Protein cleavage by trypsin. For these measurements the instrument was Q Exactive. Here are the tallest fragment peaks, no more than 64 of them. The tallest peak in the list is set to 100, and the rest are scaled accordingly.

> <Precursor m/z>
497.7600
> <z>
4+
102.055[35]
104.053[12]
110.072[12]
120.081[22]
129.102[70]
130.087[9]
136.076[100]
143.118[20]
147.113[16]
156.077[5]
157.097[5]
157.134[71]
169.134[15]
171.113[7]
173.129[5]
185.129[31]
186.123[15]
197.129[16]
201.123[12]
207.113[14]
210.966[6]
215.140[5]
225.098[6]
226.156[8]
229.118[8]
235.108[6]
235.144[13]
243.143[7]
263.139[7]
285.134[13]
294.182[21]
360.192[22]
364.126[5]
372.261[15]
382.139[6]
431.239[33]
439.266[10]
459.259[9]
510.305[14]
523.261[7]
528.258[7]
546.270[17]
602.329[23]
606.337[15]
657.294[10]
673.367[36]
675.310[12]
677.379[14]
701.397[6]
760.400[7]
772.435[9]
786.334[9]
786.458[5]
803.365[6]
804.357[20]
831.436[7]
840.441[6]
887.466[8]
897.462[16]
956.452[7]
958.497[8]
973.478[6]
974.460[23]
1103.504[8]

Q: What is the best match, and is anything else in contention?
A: LAGGKPVYVEGLEEN[+0.9840]HFK (near certain)

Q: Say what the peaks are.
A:
147.113  y1
294.182  y2
431.239  y3
546.270  y4
675.310  y5
804.357  y6
974.460  y8
1103.504  y9
185.129  b2
786.458  b8
129.102  y1-H2O
130.087  y1-NH3
528.258  y4-H2O
657.294  y5-H2O
956.452  y8-H2O
157.134  a2
143.118  internal GL-CO
169.134  internal PV-CO
171.113  internal GL
186.123  internal GK
197.129  internal PV
201.123  internal VE-CO
226.156  internal KP
229.118  internal VE
235.144  internal VY-CO
263.139  internal VY
285.134  internal HF
360.192  internal PVY
364.126  internal EN[+0.9840]H-H2O
382.139  internal EN[+0.9840]H
459.259  internal PVYV
102.055  E immonium
110.072  H immonium
120.081  F immonium
136.076  Y immonium

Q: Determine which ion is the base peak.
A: At m/z 136.076: Y immonium, corresponding to the immonium ion of tyrosine.

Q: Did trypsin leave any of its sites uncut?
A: No missed sites.

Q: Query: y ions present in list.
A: y1, y2, y3, y4, y5, y6, y8 and y9.

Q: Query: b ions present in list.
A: b2 and b8.